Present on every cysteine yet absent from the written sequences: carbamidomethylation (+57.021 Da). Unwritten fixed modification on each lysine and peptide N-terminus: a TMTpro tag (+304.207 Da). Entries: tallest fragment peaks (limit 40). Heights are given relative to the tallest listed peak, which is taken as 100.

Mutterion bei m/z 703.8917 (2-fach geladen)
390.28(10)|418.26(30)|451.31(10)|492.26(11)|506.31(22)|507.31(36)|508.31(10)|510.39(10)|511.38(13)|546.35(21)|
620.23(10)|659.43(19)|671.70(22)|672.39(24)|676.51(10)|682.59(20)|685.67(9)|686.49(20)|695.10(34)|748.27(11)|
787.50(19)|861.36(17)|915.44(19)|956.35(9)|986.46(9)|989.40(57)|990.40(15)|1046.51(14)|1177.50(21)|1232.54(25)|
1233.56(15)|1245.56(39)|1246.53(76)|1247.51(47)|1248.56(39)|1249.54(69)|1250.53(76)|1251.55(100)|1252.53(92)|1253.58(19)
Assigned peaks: a1 = 390.28; b1 = 418.26; y4 = 492.26; b2 = 546.35; y5 = 620.23; b3 = 659.43; p-H2O 2+ = 695.10; y6 = 748.27; b4 = 787.50; y7 = 861.36; b5 = 915.44; y8 = 989.40; y8 M+1 = 990.40; b6 = 1046.51; b8 = 1232.54; b8 M+1 = 1233.56
Putative peptide: IQLQQMGER (near certain, 99%)
Formula: C53[13C]7H104N16[15N]2O18S
Calculated mass: 1405.7672 Da
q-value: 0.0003
Source protein: Nesprin-1 (SYNE1, Q8NF91)
Protein's organism: Homo sapiens
Precursor neutral mass: 1405.769 Da
Order not shown by the fragments: G7-E8

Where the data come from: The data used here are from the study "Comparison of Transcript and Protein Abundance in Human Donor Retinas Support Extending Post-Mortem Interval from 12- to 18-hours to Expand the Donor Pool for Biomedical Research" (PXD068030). The sample comes from Homo sapiens. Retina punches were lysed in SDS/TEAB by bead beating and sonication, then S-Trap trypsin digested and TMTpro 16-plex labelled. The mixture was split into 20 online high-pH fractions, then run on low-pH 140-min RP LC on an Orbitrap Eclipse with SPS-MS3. Experimental condition: material: retina (macular punch inferior to fovea); mixed in multiplex: post-mortem interval 12 h and 18 h, 7 donors; fraction: high pH fraction 23% acetonitrile. Peptides were generated by digestion with trypsin. MS2 spectra: CID, acquired on Orbitrap Eclipse. MS2 resolution: low (0.5 m/z tolerance).